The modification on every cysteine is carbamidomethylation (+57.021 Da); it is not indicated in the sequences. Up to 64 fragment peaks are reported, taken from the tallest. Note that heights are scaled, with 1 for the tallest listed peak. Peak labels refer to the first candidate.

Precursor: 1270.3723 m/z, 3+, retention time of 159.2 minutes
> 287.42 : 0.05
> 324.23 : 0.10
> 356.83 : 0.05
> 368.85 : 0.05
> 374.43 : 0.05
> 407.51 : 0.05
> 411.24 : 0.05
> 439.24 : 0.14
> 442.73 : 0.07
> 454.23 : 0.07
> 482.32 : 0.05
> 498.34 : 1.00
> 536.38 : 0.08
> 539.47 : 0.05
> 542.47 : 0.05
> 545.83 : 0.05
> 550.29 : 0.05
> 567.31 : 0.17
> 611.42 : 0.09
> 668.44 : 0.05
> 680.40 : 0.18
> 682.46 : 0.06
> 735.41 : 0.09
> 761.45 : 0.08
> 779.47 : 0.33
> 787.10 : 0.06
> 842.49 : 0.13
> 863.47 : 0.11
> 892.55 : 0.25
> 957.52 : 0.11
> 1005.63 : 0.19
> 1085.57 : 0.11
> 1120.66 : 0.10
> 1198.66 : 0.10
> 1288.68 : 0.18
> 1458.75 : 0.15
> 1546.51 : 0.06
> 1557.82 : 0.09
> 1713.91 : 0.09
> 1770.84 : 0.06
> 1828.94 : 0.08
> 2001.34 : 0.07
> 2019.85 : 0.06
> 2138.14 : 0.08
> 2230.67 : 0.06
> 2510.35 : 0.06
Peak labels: 498.34 is y4, 611.42 is y5 +L, 682.46 is y6 +A, 842.49 is y7 +C, 957.52 is y8 +D, 1085.57 is y9 +Q, 1198.66 is y10 +L, 1458.75 is y12 +ME, 1557.82 is y13 +V, 1713.91 is y15 +GV, 1828.94 is y16 +D, 2138.14 is y19 +PVL, 1288.68 is y23++, 454.23 is b4, 567.31 is b5 +I, 680.40 is b6 +L, 779.47 is b7 +V, 892.55 is b8 +L, 1005.63 is b9 +L, 1120.66 is b10 +D, 550.29 is b5-NH3, 761.45 is b7-H2O, 324.23 is int. PII, 439.24 is int. IPPM, 536.38 is int. PIILV
Proposed peptide: DQPIILVLLDIPPMLPVLDGVVMELQDCALPLLR, secure, 99%
Modified residues: only the fixed ones
Monoisotopic mass: 3808.0956 Da
Precursor error: -0.1 ppm
Matched intensity: 76%
Protein: Malate dehydrogenase (LOC127355049, A0A8C4GJ15)
Location: 33-66

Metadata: Taxon: Dicentrarchus labrax. Sample conditions: material: liver; time: 85 days of feeding. Digestion was done with trypsin. Source instrument: Q Exactive.